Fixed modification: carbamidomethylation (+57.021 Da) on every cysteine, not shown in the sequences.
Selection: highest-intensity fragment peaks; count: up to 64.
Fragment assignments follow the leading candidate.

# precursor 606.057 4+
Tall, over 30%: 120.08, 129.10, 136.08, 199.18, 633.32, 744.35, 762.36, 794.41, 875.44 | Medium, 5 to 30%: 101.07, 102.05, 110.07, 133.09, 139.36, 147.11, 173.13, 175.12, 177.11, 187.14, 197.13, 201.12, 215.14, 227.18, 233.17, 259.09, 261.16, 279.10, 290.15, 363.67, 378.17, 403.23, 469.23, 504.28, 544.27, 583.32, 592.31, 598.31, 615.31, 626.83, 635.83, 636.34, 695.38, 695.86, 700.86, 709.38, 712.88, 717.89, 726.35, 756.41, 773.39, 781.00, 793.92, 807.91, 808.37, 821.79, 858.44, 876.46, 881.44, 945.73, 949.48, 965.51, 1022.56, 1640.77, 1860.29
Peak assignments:
| m/z | ion |
|---|---|
| 175.12 | y1 +R |
| 290.15 | y2 +D |
| 403.23 | y3 +I |
| 504.28 | y4 +T |
| 633.32 | y5 +E |
| 762.36 | y6 +E |
| 875.44 | y7 +I |
| 635.83 | b11(2+) |
| 709.38 | b12(2+) +F |
| 773.39 | b13(2+) +Q |
| 615.31 | y5-H2O |
| 744.35 | y6-H2O |
| 598.31 | b10-H2O(2+) |
| 626.83 | b11-H2O(2+) |
| 700.86 | b12-NH3(2+) |
| 173.13 | int. IS-CO |
| 187.14 | int. TI-CO |
| 197.13 | int. TI-H2O |
| 201.12 | int. IS |
| 215.14 | int. TI |
| 259.09 | int. EE |
| 101.07 | imm Q |
| 102.05 | imm E |
| 120.08 | imm F |
| 136.08 | imm Y |
Call: KVFDKYMTISGFQIEETIDR selected as M+1
Estimated probability: 85%
Alternative assignments: KVFDKYMTISGFQ(deam)IEETIDR [5%]
Deamidation and a 13C precursor both add about 1 Da.
Modifications: none
Intensity explained: 55%
Cleavages seen: 9 of 19
Organism: Homo sapiens
Observed mass: 2420.199 Da (M+1 peak)
Order not fixed by the main ion series: K1-G11

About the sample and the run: The sample derives from Homo sapiens. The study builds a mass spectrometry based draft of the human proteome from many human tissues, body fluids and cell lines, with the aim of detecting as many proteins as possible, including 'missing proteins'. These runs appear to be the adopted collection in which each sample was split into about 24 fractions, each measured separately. Digest: trypsin. Fragment ions were generated by HCD.